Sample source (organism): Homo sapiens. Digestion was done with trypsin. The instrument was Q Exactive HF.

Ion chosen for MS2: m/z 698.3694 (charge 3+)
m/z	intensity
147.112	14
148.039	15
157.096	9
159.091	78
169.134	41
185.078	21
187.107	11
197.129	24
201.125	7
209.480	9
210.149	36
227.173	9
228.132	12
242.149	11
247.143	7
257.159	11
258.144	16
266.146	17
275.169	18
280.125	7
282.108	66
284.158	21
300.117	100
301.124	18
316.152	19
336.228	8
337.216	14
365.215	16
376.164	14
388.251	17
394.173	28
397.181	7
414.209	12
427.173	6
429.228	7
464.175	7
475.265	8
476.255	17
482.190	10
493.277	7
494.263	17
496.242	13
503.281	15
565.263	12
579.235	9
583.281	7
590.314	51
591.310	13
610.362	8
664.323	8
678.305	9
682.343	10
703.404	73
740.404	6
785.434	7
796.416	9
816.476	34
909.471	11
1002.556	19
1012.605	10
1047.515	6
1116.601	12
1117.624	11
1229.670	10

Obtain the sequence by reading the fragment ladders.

The precursor ion (m/z 698.3694, charge 3+) has a neutral mass of 2092.086 Da.

The y series goes from the C-terminus, and its starting value is water plus a proton (19.018):
y1 147.112: +128.094 = K
y2 275.169: +128.057 = Q
y3 388.251: +113.082 = L/I
y4 503.281: +115.030 = D
y5 590.314: +87.033 = S
y6 703.404: +113.090 = L/I
y7 816.476: +113.072 = L/I
y8 1002.556: +186.080 = W
y9 1116.601: +114.045 = N
y10 1229.670: +113.069 = L/I
Subtract the last y ion from the whole peptide (MH+): 863.42 = a gap that this step does not resolve

b ladder, read from the N-terminal end, beginning with a proton (1.007):
b? 280.125: +279.118 = a gap that this step does not resolve
b? 482.190: +202.065 = perhaps A + M, or D + S (order unknown)
b? 579.235: +97.045 = P
b? 678.305: +99.070 = V

b 678.305 plus y 1229.670 differs from the neutral mass plus two protons by 186.13 = a gap that this step does not resolve

Together the steps give <279.118><202.065>PV<186.13>LNWLLSDLQK, with each open stretch written as its mass. L stands for leucine or isoleucine, which have the same mass.

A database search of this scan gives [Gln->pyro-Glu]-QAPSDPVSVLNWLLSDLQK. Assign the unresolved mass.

279.118 Da is [Gln->pyro-Glu]-QAP, whose residues add up to 279.122.
202.065 Da is SD, whose residues add up to 202.059.
186.13 Da is SV, whose residues add up to 186.100.
Total: 2092.084 Da calculated, 2092.086 Da from the precursor.

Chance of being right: 0.99
Fragment annotation:
147.112: y1
159.091: imm(W)
257.159: y2-H2O
258.144: y2-NH3
266.146: internal-PVS-H2O
275.169: y2
280.125: b3
282.108: internal-PSD-H2O
284.158: internal-PVS
300.117: internal-PSD
388.251: y3
414.209: internal-LNW
464.175: b5-H2O
482.190: b5
493.277: y8-NH3²⁺
503.281: y4
579.235: b6
590.314: y5
678.305: b7
703.404: y6
816.476: y7
1002.556: y8
1116.601: y9
1229.670: y10